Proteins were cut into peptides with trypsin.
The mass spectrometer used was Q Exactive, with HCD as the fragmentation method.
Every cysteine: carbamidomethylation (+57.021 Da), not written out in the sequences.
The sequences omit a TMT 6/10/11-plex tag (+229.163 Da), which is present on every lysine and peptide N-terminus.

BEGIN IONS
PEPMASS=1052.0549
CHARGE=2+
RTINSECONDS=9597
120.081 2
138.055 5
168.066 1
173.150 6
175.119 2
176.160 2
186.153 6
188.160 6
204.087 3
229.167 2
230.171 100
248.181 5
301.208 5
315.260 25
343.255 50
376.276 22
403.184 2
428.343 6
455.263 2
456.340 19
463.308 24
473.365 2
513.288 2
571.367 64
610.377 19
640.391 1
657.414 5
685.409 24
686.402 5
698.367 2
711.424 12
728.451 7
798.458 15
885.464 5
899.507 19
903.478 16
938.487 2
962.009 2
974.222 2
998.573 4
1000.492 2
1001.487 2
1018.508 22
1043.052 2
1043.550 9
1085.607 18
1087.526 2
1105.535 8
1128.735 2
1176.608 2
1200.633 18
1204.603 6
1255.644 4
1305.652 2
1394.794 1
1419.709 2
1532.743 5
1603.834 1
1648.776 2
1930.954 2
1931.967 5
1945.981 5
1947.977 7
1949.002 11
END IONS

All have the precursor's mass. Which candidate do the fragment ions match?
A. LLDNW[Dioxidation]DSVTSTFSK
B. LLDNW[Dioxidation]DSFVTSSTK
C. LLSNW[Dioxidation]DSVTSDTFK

Best fit: A
The b and y ions that match come to 19 for A, 12 for B and 5 for C.

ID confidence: good, 90%
Annotation: y1 (376.276); y2 (463.308); y3 (610.377); y4 (711.424); y5 (798.458); y6 (899.507); y7 (998.573); y8 (1085.607); y9 (1200.633); y11 (1532.743); b1 (343.255); b2 (456.340); b3 (571.367); b4 (685.409); b5 (903.478); b6 (1018.508); b7 (1105.535); b8 (1204.603); b9 (1305.652); b5-H2O (885.464); b6-H2O (1000.492); b6-NH3 (1001.487); b7-H2O (1087.526); a1 (315.260); a2 (428.343); a4 (657.414); a8 (1176.608); parent-H2O++ (1043.052); parent-NH3++ (1043.550); internal-DSVT (403.184); F immonium (120.081); cleaved tag (230.171)